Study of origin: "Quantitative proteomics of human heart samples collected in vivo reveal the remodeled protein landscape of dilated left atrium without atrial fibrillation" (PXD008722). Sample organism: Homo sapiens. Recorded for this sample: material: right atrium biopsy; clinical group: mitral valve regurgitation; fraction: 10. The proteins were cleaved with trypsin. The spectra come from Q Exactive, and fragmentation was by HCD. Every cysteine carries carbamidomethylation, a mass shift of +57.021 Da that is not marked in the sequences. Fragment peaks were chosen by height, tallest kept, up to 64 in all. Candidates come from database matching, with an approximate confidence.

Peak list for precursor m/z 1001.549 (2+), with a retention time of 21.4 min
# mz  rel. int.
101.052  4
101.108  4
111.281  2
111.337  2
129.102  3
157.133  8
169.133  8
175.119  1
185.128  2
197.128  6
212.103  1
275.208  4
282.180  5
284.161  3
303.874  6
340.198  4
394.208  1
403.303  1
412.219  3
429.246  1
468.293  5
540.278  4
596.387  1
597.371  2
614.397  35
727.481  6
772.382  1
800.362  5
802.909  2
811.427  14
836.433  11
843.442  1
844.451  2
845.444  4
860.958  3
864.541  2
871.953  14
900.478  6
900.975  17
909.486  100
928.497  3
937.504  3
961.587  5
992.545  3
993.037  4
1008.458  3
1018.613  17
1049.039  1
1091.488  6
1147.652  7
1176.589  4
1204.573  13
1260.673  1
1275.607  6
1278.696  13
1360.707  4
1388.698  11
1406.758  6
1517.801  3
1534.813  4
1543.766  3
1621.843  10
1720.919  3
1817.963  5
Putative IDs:
- AIPVSQQMEGPHLPNKKK (very high, 99%)
PTMs: none | Chemical formula: C88H148N26O25S | Explained intensity: 80% | Protein match: Calpastatin (CAST, P20810) | Protein positions: 8-25 | Species: Homo sapiens | Observed mass: 2001.083 Da | Residues the ladder does not order: A1-I2, P14-N15
Ions assigned: y16++ (909.49), y5 (614.40), y9 (1018.61), y16-NH3++ (900.98), y14++ (811.43), y11 (1278.70), b13 (1388.70), y14 (1621.84), a2 (157.13), internal-PV-CO (169.13), y10 (1147.65), internal-PV (197.13), b12 (1275.61), y16-H2O++ (900.48), y6 (727.48), y12 (1406.76), y16 (1817.96), b3 (282.18), internal-PNKK (468.29), y8 (961.59), precursor-NH3++ (993.04), y2 (275.21), a13 (1360.71), internal-PNK (340.20), internal-PVSQQ (540.28), y13 (1534.81), immonium K (101.11), b17++ (928.50), internal-PVS (284.16), precursor-H2O++ (992.55), y1-H2O (129.10), y15++ (860.96), internal-PVSQ (412.22), y15 (1720.92), y13-NH3 (1517.80), y7 (864.54), b2 (185.13), y5-NH3 (597.37), y14-NH3++ (802.91), y3 (403.30), y11-H2O (1260.67), internal-PN (212.10)